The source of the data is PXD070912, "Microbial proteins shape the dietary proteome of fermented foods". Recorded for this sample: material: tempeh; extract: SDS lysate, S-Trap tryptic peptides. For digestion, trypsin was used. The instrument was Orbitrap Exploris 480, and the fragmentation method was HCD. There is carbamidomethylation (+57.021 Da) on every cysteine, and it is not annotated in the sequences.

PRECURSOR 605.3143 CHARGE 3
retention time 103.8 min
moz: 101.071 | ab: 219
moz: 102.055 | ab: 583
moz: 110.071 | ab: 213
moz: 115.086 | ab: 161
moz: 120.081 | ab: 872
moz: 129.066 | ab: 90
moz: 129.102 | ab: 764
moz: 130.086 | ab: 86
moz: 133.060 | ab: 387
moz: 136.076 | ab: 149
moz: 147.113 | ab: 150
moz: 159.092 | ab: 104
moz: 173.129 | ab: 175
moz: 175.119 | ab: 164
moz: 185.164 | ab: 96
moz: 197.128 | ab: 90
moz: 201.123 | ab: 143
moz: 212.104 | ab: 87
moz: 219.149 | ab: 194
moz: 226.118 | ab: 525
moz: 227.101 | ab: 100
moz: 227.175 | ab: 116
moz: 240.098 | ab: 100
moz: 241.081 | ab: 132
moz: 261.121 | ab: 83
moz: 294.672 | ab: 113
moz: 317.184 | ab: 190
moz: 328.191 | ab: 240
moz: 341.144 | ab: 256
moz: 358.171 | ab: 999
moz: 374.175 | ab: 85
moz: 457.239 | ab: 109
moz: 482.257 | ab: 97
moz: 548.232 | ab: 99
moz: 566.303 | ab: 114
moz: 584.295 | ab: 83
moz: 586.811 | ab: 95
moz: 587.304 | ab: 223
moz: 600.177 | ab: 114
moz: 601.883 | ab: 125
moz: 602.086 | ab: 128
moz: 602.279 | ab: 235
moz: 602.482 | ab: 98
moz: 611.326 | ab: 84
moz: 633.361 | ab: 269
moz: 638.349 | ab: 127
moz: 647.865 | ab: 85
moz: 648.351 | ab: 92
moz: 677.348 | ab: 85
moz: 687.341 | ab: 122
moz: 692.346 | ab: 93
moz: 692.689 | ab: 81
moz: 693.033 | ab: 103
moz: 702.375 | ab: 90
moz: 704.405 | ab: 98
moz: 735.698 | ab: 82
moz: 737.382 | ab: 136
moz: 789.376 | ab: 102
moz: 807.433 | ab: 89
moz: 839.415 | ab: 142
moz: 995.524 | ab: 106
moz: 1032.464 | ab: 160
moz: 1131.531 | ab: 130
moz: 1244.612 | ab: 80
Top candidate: VFDGELQEGGVLIVPQN (0.99)
Chemical formula: C81H128N20O27
Theoretical neutral mass: 1812.9258 Da
Matched intensity: 37%
Cleavages seen: 9 of 16
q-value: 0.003
Specificity: one end was not made by the enzyme
Peak annotations: 101.071 immonium Q; 102.055 immonium E; 120.081 immonium F; 133.060 y1+; 219.149 a2+; 261.121 y2+; 341.144 y3-NH3+; 358.171 y3+; 457.239 y4+; 548.232 b5+; 789.376 b7+; 1032.464 b10+; 1131.531 b11+; 1244.612 b12+